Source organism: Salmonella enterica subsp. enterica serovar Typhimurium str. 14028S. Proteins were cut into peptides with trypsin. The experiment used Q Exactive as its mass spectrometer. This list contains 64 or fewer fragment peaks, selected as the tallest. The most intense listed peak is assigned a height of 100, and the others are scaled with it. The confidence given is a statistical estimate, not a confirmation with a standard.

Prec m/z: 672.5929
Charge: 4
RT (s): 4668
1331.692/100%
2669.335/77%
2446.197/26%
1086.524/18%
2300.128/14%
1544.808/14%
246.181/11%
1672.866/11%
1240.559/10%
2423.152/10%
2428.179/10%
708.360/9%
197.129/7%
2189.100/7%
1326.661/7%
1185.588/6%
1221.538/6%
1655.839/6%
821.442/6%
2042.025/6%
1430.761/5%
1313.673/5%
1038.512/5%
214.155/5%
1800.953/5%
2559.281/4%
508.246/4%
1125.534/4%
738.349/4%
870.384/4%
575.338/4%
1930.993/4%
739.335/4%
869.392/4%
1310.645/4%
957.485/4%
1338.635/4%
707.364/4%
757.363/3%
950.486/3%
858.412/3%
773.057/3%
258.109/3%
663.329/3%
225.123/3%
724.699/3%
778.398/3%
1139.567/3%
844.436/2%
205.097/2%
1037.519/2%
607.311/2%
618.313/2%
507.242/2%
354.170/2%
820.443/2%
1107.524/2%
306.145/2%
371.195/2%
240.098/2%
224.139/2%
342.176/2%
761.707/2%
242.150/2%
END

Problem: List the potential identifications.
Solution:
1. QLEQEQMKQNVPSFRPGDTVEVK 0.99

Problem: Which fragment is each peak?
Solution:
| m/z | ion |
|---|---|
| 246.181 | y2 |
| 575.338 | y5 |
| 844.436 | y8 |
| 1331.692 | y12 |
| 1430.761 | y13 |
| 1544.808 | y14 |
| 1672.866 | y15 |
| 1800.953 | y16 |
| 2189.100 | y19 |
| 773.057 | y20^3+ |
| 2446.197 | y21 |
| 2559.281 | y22 |
| 242.150 | b2 |
| 371.195 | b3 |
| 508.246 | b8^2+ |
| 1107.524 | b19^2+ |
| 1313.673 | y12-H2O |
| 707.364 | y13-NH3^2+ |
| 1655.839 | y15-NH3 |
| 2042.025 | y18-H2O |
| 2300.128 | y20-NH3 |
| 2428.179 | y21-H2O |
| 224.139 | b2-H2O |
| 225.123 | b2-NH3 |
| 354.170 | b3-NH3 |
| 1125.534 | b9-H2O |
| 1240.559 | b10-NH3 |
| 1338.635 | b11-H2O |
| 214.155 | a2 |
| 197.129 | int VP |
| 240.098 | int EQ-H2O |
| 258.109 | int EQ |
| 342.176 | int QNV |

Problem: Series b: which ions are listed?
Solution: b2, b3, b8 and b19.